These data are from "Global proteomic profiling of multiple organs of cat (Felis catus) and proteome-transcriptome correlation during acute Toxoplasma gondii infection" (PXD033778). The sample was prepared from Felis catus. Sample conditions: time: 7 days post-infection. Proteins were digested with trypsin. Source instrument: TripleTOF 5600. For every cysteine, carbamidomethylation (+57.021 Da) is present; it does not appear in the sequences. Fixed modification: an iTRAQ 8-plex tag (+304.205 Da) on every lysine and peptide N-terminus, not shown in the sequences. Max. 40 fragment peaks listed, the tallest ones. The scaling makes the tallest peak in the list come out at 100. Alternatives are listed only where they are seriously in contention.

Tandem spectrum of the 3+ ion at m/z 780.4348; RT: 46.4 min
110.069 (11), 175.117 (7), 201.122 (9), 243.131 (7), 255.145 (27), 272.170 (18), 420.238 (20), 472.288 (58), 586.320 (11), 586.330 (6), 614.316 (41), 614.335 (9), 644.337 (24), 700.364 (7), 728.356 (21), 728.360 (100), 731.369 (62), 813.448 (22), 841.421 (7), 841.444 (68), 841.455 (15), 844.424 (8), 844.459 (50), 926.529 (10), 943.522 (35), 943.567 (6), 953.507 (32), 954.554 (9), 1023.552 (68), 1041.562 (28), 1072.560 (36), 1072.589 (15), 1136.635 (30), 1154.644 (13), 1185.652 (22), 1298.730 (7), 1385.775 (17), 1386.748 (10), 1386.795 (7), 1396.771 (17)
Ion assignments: 175.12 (y1+ +R), 272.17 (y2+ +P), 472.29 (y4+ +SL), 644.34 (y6+ +GD), 731.37 (y7+ +S), 844.46 (y8+ +L), 943.52 (y9+ +V), 1072.56 (y10+ +E), 1185.65 (y11+ +L), 1298.73 (y12+ +L), 1385.78 (y13+ +S), 420.24 (b1+ +D), 614.32 (b3+ +GH), 728.36 (b4+ +N), 841.44 (b5+ +L), 1041.56 (b7+ +IS), 1154.64 (b8+ +L), 1396.77 (b10+ +LE), 255.15 (y2-NH3+), 1023.55 (b7-H2O+), 1136.64 (b8-H2O+), 586.33 (a3+), 700.36 (a4+), 813.45 (a5+), 201.12 (int. IS), 243.13 (int. LE), 110.07 (H immonium)
Peptide: DGHNLISLLEVLSGDSLPR
Certainty: secure, 99%
Mods: only the fixed ones | Molecular formula: C95[13C]7H171N28[15N]O33 | Intensity explained: 84% | Protein match: Plectin (PYGM, A0ABI7VTX6) | Protein's organism: Felis catus | Order taken from the database: G2-H3, G14-D15, S16-L17